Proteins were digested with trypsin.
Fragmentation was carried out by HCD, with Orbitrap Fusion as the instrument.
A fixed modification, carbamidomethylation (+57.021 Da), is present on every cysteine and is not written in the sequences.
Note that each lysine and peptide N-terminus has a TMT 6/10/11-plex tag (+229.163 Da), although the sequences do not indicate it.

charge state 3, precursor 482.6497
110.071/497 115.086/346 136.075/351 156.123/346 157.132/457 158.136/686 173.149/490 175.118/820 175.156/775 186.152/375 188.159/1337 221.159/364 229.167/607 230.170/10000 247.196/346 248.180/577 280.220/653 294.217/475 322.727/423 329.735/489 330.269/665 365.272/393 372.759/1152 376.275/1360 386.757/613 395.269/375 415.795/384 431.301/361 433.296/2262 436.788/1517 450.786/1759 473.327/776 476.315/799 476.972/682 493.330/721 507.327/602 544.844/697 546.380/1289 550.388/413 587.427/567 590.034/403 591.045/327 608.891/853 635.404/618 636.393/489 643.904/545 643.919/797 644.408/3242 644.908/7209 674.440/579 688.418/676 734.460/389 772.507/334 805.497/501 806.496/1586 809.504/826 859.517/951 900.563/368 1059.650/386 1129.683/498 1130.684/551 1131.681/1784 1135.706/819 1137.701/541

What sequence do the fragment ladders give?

For precursor m/z 482.6497 and charge 3+: neutral mass 1444.927 Da.

y series, C-terminal end first, starting from the mass of water plus a proton (19.018):
y1 376.275: +357.257 = K(+229.16)
y2 433.296: +57.021 = G
y3 546.380: +113.084 = L/I
y4 674.440: +128.060 = Q
y6 859.517: +185.077 = a mass that would fit A + N, or G + Q
How far from the last y ion to MH+? 586.42 = K(+229.16) with the terminal +229.16

Reading from the N-terminal end, the b series starts at a proton (1.007):
b1 587.427: +586.420 = K(+229.16) with the terminal +229.16
b3 772.507: +185.080 = a mass that would fit A + N, or G + Q
b4 900.563: +128.056 = Q
Subtracting water and the last b ion from MH+: 527.36 = a gap, not read here

That gives K{185.080}QLGK; these steps do not settle the rest. Mass does not tell L from I, so L stands for either.

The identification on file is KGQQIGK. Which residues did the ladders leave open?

- GQ: calculated 185.080, observed 185.080
The whole peptide comes to 1444.933 Da, against 1444.927 measured.

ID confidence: 99%
Labelled peaks: 230.170 tag ion | 294.217 b1²⁺ | 322.727 b2²⁺ | 376.275 y1 | 386.757 b3²⁺ | 433.296 y2 | 450.786 b4²⁺ | 476.972 precursor-NH3³⁺ | 507.327 b5²⁺ | 546.380 y3 | 587.427 b1 | 674.440 y4 | 772.507 b3 | 859.517 y6 | 900.563 b4